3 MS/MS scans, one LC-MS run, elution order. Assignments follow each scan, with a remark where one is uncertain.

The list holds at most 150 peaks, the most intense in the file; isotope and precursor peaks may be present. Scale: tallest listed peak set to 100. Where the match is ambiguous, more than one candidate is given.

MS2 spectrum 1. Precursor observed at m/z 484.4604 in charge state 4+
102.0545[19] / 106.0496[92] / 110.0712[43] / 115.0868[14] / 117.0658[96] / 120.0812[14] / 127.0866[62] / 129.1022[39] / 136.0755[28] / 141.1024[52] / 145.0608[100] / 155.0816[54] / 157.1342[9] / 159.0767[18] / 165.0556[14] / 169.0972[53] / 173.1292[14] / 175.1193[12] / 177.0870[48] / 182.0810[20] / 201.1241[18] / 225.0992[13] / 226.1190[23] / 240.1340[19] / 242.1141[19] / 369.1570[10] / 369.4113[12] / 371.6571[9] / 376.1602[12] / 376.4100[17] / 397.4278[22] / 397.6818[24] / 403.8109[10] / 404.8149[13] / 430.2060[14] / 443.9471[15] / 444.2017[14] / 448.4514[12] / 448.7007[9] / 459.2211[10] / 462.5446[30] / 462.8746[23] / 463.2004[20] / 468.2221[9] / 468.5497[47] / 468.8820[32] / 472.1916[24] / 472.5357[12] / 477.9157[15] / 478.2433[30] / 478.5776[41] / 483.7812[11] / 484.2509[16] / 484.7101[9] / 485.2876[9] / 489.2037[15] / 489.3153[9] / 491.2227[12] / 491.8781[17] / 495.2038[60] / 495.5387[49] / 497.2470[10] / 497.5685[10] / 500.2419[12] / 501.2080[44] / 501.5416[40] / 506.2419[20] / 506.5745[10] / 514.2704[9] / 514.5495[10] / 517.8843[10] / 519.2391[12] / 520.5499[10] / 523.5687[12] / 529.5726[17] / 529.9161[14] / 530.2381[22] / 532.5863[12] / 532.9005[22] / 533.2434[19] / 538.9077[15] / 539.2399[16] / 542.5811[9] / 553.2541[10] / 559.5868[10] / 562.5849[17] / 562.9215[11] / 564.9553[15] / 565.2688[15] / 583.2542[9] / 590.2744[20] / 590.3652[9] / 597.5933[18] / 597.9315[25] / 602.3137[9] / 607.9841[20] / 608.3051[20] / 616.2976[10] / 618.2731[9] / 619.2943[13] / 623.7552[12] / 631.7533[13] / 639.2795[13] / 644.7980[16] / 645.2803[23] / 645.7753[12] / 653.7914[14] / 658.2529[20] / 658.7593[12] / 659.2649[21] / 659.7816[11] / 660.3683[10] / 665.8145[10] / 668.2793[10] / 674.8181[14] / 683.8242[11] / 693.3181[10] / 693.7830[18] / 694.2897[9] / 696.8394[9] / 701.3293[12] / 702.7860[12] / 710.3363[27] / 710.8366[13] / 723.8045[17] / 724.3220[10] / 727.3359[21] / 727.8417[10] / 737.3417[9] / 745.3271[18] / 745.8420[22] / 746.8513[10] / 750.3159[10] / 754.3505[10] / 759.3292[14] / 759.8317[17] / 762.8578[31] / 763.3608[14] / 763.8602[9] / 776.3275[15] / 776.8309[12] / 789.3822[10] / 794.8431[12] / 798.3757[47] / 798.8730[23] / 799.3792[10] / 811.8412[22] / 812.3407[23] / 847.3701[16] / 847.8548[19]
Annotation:
106.0496	y1 +S
177.0870	y2 +A
514.2704	y5 +HSL
668.2793	y11++
776.3275	y13++ +SE
517.8843	y13+++
811.8412	y14++ +A
847.3701	y15++ +A
597.5933	y16+++ +P
448.4514	y16++++
145.0608	b2 +SG
242.1141	b3 +P
159.0767	y2-H2O
619.2943	y11-H3PO4++
659.7816	y11-NH3++
683.8242	y12-H3PO4++
723.8045	y12-H2O++
727.3359	y13-H3PO4++
762.8578	y14-H3PO4++
798.3757	y15-H3PO4++
702.7860	b13-NH3++
117.0658	a2
226.1190	GPA internal
240.1340	PAA internal
102.0545	imm. E
110.0712	imm. H
448.7007	y16++++ isotope
597.9315	y16+++ isotope
727.8417	y13-H3PO4++ isotope
763.3608	y14-H3PO4++ isotope
763.8602	y14-H3PO4++ 2nd isotope
776.8309	y13++ isotope
798.8730	y15-H3PO4++ isotope
799.3792	y15-H3PO4++ 2nd isotope
812.3407	y14++ isotope
Call: SGPAASEHS[+79.9663]HRSHHSLAS
ID confidence: very low
Could also be: SGPAASEHSHRSHHS[+79.9663]LAS, very low; SGPAASEHSHRS[+79.9663]HHSLAS, very low
The doubt is over which residue is modified.

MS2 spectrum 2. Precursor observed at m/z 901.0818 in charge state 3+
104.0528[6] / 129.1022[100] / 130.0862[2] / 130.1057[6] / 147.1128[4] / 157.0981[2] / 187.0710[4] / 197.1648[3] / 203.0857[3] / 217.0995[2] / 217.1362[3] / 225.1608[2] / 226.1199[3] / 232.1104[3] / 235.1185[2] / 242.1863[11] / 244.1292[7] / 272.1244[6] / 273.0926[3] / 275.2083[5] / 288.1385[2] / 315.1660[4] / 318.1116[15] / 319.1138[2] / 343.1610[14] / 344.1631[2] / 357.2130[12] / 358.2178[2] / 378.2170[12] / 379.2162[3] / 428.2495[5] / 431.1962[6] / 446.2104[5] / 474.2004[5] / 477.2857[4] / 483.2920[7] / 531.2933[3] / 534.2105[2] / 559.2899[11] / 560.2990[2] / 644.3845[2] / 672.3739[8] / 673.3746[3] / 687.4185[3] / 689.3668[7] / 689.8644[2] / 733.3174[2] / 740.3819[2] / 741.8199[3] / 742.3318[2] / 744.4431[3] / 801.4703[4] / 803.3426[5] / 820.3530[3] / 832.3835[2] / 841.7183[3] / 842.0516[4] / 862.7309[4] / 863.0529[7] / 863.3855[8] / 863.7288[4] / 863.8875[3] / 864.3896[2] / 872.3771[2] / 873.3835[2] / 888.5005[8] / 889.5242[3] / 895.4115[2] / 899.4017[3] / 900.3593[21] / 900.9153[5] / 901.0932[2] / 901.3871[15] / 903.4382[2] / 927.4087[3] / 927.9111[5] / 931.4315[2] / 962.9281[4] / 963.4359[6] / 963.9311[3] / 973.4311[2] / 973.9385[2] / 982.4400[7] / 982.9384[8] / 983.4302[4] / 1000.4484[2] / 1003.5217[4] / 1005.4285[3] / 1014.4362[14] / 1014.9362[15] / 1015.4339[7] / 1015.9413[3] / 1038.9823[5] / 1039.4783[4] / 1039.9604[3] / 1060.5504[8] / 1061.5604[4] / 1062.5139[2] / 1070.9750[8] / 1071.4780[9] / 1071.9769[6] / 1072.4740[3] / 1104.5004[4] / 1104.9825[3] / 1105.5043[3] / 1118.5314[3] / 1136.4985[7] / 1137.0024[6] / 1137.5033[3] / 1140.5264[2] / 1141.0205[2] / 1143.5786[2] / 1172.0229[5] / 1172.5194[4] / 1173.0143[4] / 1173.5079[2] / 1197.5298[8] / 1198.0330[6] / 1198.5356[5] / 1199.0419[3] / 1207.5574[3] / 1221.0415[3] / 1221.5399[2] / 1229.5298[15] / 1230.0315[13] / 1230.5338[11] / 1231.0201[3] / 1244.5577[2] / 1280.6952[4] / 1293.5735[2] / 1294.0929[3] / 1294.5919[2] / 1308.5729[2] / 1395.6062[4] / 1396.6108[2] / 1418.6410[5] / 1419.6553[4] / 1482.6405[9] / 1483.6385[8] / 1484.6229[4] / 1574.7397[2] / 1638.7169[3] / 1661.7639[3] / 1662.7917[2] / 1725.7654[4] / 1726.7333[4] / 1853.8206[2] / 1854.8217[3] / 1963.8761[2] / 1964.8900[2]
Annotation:
147.1128	y1 +K
275.2083	y2 +K
378.2170	y3 +C
477.2857	y4 +V
687.4185	y6 +PL
744.4431	y7 +G
801.4703	y8 +G
888.5005	y9 +S
1003.5217	y10 +D
1060.5504	y11 +G
242.1863	b2 +IK
357.2130	b3 +D
428.2495	b4 +A
559.2899	b5 +M
672.3739	b6 +I
903.4382	b9 +CAG
1118.5314	b12 +ASG
129.1022	y1-H2O
130.0862	y1-NH3
1143.5786	y12-CH4SO
1293.5735	y13-NH3
225.1608	b2-NH3
531.2933	a5
895.4115	precursor-NH3+++
901.0932	precursor+++
226.1199	SGV-H2O internal
244.1292	SGV internal
288.1385	ICA internal
315.1660	KDA internal
318.1116	DAM internal
431.1962	DAMI internal
104.0528	imm. M
130.1057	y1-H2O isotope
319.1138	DAM internal isotope
358.2178	b3 isotope
673.3746	b6 isotope
1061.5604	y11 isotope
Call: IKDAMICAGASGVSSCM[+15.9949]GDSGGPLVCKK
ID confidence: high
Could also be: -
Error: -6.6 ppm

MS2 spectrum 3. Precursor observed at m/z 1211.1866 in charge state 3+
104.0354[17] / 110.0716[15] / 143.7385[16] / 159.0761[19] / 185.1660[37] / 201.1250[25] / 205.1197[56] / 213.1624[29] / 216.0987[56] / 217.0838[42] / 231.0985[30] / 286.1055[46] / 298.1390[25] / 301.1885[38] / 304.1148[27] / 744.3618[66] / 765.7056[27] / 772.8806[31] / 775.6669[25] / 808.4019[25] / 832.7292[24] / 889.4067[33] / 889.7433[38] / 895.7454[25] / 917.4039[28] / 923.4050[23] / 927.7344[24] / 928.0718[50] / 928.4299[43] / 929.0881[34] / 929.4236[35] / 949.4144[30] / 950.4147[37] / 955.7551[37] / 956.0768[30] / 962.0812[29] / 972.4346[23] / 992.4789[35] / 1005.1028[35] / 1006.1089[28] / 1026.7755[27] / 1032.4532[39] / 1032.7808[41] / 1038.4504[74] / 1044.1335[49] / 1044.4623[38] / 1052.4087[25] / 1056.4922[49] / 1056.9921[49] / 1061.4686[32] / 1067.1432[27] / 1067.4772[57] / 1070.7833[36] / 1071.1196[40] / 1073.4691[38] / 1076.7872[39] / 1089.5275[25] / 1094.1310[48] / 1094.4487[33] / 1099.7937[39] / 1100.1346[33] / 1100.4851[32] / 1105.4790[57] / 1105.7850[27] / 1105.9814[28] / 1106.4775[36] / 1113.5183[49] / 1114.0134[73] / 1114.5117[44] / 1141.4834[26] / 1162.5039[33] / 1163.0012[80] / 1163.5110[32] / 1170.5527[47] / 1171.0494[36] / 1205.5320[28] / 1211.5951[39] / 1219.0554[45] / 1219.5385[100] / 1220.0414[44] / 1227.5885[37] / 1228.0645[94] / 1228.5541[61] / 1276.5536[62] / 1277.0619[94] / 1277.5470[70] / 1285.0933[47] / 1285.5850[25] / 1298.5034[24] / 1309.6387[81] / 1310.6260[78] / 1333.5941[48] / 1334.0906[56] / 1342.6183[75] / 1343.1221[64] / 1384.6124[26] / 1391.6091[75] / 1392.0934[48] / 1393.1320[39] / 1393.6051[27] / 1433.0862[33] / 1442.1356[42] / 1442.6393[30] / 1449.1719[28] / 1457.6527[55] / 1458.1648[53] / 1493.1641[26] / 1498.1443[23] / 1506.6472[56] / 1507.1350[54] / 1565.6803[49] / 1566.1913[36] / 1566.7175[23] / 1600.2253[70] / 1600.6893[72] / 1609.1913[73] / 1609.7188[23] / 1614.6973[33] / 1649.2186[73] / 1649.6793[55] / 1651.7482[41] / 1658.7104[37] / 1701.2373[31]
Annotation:
205.1197	y2 +VS
159.0761	b2 +TG
216.0987	b3 +G
744.3618	b8
1309.6387	b13
1105.4790	b22++
1162.5039	b23++ +N
1219.0554	b24++ +L
1276.5536	b25++ +D
1333.5941	b26++ +N
1614.6973	y30-H2O++
1032.4532	b21-NH3++
1056.4922	b22-H3PO4++
1113.5183	b23-H3PO4++
1227.5885	b25-H3PO4++
1433.0862	b28-NH3++
1205.5320	precursor-NH3+++
110.0716	imm. H
1056.9921	b22-H3PO4++ isotope
1105.9814	b22++ isotope
1106.4775	b22++ 2nd isotope
1114.0134	b23-H3PO4++ isotope
1114.5117	b23-H3PO4++ 2nd isotope
1163.0012	b23++ isotope
1163.5110	b23++ 2nd isotope
1277.0619	b25++ isotope
1334.0906	b26++ isotope
Call: TGGIGDSRPPSFHPHAGGGS[+79.9663]QENLDNDTETDSLVS
ID confidence: high
Could also be: -
Error: -3.2 ppm | Specificity: one end was not made by the enzyme

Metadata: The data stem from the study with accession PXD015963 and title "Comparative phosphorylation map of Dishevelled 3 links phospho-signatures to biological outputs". The origin of the sample is Homo sapiens. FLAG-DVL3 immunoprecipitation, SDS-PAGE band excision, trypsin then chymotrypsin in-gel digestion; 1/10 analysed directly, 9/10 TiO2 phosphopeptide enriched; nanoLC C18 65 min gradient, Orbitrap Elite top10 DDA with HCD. Recorded for this sample: strain: HEK293T; material: cells, anti-FLAG immunoprecipitate (DVL3 gel band); genotype: FLAG-DVL3 overexpression; treatment: NEK2 co-expression; extract: TiO2 phosphopeptide enrichment. Proteolytic enzyme: trypsin. Setup: LTQ Orbitrap Elite, HCD.